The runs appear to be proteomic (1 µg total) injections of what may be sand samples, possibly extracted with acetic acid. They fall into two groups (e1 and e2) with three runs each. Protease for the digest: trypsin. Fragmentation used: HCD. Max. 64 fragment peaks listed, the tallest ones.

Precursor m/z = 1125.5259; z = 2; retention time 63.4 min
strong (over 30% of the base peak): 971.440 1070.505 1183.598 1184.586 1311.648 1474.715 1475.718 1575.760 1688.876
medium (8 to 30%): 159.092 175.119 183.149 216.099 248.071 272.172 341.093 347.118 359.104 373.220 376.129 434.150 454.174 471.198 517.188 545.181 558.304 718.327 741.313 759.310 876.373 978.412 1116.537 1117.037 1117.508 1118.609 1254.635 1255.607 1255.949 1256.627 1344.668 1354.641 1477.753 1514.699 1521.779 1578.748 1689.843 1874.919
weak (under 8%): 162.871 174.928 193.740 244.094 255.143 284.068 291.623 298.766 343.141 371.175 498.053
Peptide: (-17.03)-QSC(+57.02)WLTYGAIVNGVC(+57.02)GQTPR - high
Modified residues: cyclisation to pyroglutamate on the N-terminus, carbamidomethylation on C3 and carbamidomethylation on C15
Calculated monoisotopic mass: 2249.0358 Da
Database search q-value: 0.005
Order not shown by the fragments: Q1-C3, L5-T6, Y7-V14, G16-Q17
Annotated peaks: 159.092 = immonium W | 175.119 = y1 | 248.071 = internal SC(+57.02) | 255.143 = y2-NH3 | 272.172 = y2 | 341.093 = b3-H2O | 347.118 = internal C(+57.02)W | 359.104 = b3 | 373.220 = y3 | 434.150 = internal SC(+57.02)W | 517.188 = a4 | 545.181 = b4 | 558.304 = y5 | 718.327 = y6 | 741.313 = b6-H2O | 759.310 = b6 | 971.440 = y9-NH3 | 1070.505 = y10-NH3 | 1116.537 = parent-H2O++ | 1117.037 = parent-H2O++ iso1 | 1183.598 = y11-NH3 | 1254.635 = y12-NH3 | 1311.648 = y13-NH3 | 1474.715 = y14-NH3 | 1475.718 = y14-NH3 iso1 | 1514.699 = b14-H2O | 1575.760 = y15-NH3 | 1688.876 = y16-NH3 | 1874.919 = y17-NH3